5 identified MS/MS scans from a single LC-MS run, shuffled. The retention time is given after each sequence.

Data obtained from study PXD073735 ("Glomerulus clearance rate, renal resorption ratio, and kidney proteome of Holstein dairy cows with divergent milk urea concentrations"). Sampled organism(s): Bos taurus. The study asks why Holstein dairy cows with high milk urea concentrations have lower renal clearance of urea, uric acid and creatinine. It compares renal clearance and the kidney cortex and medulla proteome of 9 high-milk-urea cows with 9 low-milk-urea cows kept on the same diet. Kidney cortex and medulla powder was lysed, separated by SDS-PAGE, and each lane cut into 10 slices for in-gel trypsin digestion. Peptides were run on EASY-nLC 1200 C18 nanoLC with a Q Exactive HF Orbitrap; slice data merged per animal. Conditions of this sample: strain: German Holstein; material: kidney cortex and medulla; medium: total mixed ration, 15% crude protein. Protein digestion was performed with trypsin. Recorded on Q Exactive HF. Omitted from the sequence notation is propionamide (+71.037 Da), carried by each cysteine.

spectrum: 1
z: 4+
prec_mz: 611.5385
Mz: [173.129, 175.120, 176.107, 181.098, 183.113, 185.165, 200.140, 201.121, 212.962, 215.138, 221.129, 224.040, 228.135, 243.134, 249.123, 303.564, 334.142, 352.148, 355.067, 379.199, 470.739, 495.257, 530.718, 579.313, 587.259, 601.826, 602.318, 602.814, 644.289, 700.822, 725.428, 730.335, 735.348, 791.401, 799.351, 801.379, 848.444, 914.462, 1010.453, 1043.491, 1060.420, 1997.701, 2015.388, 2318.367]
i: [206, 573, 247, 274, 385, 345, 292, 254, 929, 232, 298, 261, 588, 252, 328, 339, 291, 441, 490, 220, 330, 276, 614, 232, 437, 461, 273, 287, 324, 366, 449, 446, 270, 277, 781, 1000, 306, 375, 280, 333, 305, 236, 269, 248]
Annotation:
175.120  y1
181.098  y3^2+
799.351  y7
1060.420  y9
530.718  y9^2+
587.259  y10^2+
644.289  y11^2+
700.822  y12^2+
200.140  b2
730.335  b8
801.379  b9
914.462  b10
1043.491  b11
735.348  y7-CH4SO
183.113  b2-NH3
Top candidate: KAEASGADALELNLSCPHGM[Oxidation]GER
Confidence in the match: confident
Elution time: 54.9 minutes

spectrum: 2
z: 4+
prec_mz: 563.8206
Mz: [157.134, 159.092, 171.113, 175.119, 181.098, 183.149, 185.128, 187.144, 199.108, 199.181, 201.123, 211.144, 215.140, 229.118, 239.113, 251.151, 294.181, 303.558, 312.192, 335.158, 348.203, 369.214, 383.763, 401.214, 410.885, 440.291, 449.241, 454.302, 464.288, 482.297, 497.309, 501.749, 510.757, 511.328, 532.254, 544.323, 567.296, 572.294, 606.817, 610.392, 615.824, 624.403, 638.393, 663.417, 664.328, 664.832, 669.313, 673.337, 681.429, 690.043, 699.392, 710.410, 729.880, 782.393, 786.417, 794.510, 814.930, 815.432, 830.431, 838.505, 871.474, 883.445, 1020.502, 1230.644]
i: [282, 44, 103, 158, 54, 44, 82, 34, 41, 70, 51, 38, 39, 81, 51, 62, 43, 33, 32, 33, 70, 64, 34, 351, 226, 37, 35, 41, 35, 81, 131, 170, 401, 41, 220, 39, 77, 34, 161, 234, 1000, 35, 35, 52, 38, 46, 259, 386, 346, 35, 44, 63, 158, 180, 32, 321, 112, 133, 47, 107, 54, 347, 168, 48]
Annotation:
175.119  y1
401.214  y3
532.254  y4
669.313  y5
335.158  y5^2+
782.393  y6
883.445  y7
1020.502  y8
510.757  y8^2+
567.296  y9^2+
1230.644  y10
615.824  y10^2+
410.885  y10^3+
673.337  y11^2+
729.880  y12^2+
786.417  y13^2+
814.930  y14^2+
871.474  y15^2+
690.043  y18^3+
185.128  b2
511.328  b5
624.403  b6
681.429  b7
794.510  b8
454.302  b9^2+
501.749  y8-H2O^2+
606.817  y10-H2O^2+
664.328  y11-H2O^2+
664.832  y11-NH3^2+
663.417  b7-H2O
157.134  a2
171.113  internal LG
181.098  internal PT-H2O
183.149  internal PL-CO
187.144  internal TL-CO
199.108  internal PT
201.123  internal ID-CO
211.144  internal PL
215.140  internal TL
229.118  internal ID
239.113  internal HT
251.151  internal LH
294.181  internal PTL-H2O
312.192  internal PTL
348.203  internal PLH
369.214  internal PTLG
482.297  internal PTLGL
699.392  internal PLHTLH
815.432  y14^2+ iso1
Top candidate: AIKPTLGLIDPLHTLHMPER
Confidence in the match: confident
Elution time: 89.2 minutes

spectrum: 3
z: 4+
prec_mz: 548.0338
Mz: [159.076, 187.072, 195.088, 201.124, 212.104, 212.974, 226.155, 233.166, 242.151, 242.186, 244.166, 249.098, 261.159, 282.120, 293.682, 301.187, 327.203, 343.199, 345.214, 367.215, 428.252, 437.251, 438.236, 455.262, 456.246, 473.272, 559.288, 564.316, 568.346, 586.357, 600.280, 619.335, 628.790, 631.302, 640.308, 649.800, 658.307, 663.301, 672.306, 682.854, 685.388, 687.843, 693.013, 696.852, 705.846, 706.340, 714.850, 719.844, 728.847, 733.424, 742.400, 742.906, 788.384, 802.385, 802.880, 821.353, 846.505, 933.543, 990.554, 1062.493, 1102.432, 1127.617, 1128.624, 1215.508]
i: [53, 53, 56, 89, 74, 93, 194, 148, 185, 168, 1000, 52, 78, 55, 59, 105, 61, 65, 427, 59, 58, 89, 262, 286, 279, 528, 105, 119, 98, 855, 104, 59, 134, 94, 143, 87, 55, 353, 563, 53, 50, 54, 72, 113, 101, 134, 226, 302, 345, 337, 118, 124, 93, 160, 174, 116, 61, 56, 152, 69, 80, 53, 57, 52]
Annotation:
244.166  y2
345.214  y3
473.272  y4
586.357  y5
293.682  y5^2+
733.424  y6
367.215  y6^2+
846.505  y7
933.543  y8
990.554  y9
1127.617  y10
564.316  y10^2+
742.400  y13^2+
242.186  b2
428.252  b4
559.288  b5
821.353  b7
1062.493  b9
600.280  b10^2+
628.790  b11^2+
672.306  b12^2+
728.847  b13^2+
802.385  b14^2+
226.155  y2-H2O
327.203  y3-H2O
455.262  y4-H2O
456.246  y4-NH3
568.346  y5-H2O
619.335  y11-H2O^2+
663.301  b12-H2O^2+
719.844  b13-H2O^2+
159.076  internal GE-CO
187.072  internal GE
195.088  internal HG
201.124  internal SL
233.166  internal LF-CO
242.151  internal LQ
261.159  internal LF
282.120  internal HGS
343.199  internal LQT
742.906  y13^2+ iso1
802.880  b14^2+ iso1
1128.624  y10 iso1
Top candidate: LKGEMM[Oxidation]DLQHGSLFLQTPK
Confidence in the match: probable
Next best: LKGEM[Oxidation]MDLQHGSLFLQTPK - unlikely
Elution time: 85.3 minutes

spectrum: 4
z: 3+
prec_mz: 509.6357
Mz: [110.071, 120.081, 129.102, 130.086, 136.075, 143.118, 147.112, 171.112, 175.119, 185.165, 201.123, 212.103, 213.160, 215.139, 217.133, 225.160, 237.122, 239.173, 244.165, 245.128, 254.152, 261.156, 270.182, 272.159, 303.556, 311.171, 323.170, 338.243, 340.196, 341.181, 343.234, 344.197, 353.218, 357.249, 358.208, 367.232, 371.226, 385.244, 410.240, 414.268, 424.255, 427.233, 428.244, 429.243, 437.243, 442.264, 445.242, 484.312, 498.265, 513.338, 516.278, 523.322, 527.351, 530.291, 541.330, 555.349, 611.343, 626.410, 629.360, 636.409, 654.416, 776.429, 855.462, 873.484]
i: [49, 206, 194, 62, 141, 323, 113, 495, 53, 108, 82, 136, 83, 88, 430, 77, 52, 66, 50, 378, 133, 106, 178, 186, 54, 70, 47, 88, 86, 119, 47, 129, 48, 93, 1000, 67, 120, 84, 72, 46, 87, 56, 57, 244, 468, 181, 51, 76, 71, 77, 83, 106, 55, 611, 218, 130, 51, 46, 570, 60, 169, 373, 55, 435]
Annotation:
147.112  y1
261.156  y2
358.208  y3
429.243  y4
530.291  y5
629.360  y6
776.429  y7
873.484  y8
437.243  y8^2+
171.112  b2
270.182  b3
484.312  b5
541.330  b6
654.416  b7
129.102  y1-H2O
130.086  y1-NH3
340.196  y3-H2O
341.181  y3-NH3
855.462  y8-H2O
428.244  y8-H2O^2+
523.322  b6-H2O
636.409  b7-H2O
143.118  a2
513.338  a6
185.165  internal VL-CO
201.123  internal VT
212.103  internal PN
213.160  internal VL
215.139  internal LT
217.133  internal PF-CO
245.128  internal PF
254.152  internal LTG-H2O
272.159  internal LTG
344.197  internal PFV
371.226  internal VLTG
385.244  internal AVLT
445.242  internal PFVT
516.278  internal PFVTA
120.081  imm F
Top candidate: VAVLTGLPFVTAPNK
Confidence in the match: confident
Elution time: 83.5 minutes

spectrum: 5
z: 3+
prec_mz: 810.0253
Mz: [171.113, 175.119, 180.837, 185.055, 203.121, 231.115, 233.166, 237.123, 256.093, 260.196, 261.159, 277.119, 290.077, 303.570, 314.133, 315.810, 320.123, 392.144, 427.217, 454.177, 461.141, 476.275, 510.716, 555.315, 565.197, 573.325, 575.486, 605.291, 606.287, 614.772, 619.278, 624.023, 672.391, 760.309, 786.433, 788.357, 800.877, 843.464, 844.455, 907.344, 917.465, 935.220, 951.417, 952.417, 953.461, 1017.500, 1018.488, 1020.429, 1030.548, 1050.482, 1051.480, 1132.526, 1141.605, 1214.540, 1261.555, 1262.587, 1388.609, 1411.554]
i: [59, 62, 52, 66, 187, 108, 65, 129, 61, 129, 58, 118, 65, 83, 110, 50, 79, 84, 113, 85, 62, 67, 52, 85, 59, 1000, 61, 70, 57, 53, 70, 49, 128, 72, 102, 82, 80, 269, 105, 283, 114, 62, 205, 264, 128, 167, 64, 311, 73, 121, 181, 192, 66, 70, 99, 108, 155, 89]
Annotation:
260.196  y2
476.275  y4
573.325  y5
672.391  y6
786.433  y7
1017.500  y9
1132.526  y10
760.309  b7
907.344  b8
454.177  b8^2+
1020.429  b9
510.716  b9^2+
1411.554  b12
555.315  y5-H2O
185.055  b2-H2O
256.093  b3-H2O
1214.540  precursor^2+
233.166  internal IF-CO
261.159  internal IF
277.119  internal FE
290.077  internal DC
314.133  internal PSE
392.144  internal FED
427.217  internal PSEL
461.141  internal DCGN
Top candidate: DSAQKDDM[Oxidation]IFEDCGNVPSELK
Confidence in the match: confident
Elution time: 58.2 minutes